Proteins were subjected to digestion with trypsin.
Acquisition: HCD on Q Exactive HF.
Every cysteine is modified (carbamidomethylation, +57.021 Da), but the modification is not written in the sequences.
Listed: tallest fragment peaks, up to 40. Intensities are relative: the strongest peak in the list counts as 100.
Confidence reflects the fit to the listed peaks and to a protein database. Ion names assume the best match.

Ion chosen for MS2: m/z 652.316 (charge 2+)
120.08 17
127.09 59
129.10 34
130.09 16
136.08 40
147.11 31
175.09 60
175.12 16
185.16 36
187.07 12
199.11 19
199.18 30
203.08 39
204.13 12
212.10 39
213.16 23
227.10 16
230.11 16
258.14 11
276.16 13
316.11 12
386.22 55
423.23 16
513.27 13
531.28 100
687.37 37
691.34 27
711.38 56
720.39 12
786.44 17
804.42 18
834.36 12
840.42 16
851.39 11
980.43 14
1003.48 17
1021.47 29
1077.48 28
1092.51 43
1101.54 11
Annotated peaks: 129.10: y1-H2O | 130.09: y1-NH3 | 147.11: y1 | 175.09: a2 | 203.08: b2 | 204.13: y2 | 316.11: internal-ADE | 513.27: y5-H2O | 531.28: y5 | 687.37: y7 | 786.44: y8 | 1101.54: y11
Best candidate: AMADEVGVPTEGK
Assignment confidence: 0.99
Mods: none; Chemical formula: C54H90N14O21S; Calculated monoisotopic mass: 1302.6126 Da; Intensity explained: 35%; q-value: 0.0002